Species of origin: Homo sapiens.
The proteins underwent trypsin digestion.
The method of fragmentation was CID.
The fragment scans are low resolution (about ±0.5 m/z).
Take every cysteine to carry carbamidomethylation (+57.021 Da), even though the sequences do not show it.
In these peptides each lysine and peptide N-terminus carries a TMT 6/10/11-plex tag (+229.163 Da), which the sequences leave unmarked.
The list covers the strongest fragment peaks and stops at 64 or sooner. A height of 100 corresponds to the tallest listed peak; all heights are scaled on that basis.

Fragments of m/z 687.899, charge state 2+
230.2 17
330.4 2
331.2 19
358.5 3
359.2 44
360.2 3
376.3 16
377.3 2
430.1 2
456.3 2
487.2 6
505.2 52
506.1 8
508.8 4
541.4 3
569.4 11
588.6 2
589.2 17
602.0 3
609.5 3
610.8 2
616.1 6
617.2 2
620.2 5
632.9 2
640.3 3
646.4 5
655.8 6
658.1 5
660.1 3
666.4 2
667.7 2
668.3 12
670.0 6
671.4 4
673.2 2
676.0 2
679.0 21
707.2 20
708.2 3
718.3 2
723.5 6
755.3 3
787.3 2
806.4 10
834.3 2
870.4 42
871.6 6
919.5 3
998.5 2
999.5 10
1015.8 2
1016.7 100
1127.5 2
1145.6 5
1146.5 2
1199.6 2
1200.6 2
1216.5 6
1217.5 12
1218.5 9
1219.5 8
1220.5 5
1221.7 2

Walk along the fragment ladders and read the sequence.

In neutral form, the 2+ precursor at m/z 687.899 has a mass of 1373.783 Da.

y fragments, read from the C-terminus, starting with one water and one proton (19.018):
y1 376.3: +357.3 = K(+229.16)
y2 505.2: +128.9 = E
y3 620.2: +115.0 = D
y4 707.2: +87.0 = S
y5 806.4: +99.2 = V
y6 919.5: +113.1 = L/I
y7 1016.7: +97.2 = P
MH+ exceeds the last y ion by 358.1, corresponding to E with the terminal +229.16

b series read N-terminus first; origin at a proton (1.007):
b1 359.2: +358.2 = E with the terminal +229.16
b3 569.4: +210.2 = perhaps L/I + P (order unknown)
b4 668.3: +98.9 = V
b5 755.3: +87.0 = S
b6 870.4: +115.1 = D
b7 999.5: +129.1 = E
Last b -> MH+ - H2O (whole peptide): 357.3 = K(+229.16)

Match = EPLVSDEK, mass (calc.) = 1373.781 Da. The masses do not tell L from I, so that choice is not read from the ladders.

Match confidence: 99%
Ions assigned: 331.2 is a1, 359.2 is b1, 360.2 is b1 isotope, 376.3 is y1, 377.3 is y1 isotope, 487.2 is y2-H2O, 505.2 is y2, 506.1 is y2 isotope, 508.8 is y7^2+, 541.4 is a3, 569.4 is b3, 620.2 is y3, 668.3 is b4, 679.0 is parent-H2O^2+, 707.2 is y4, 708.2 is y4 isotope, 755.3 is b5, 806.4 is y5, 870.4 is b6, 919.5 is y6, 998.5 is y7-H2O, 999.5 is b7, 1016.7 is y7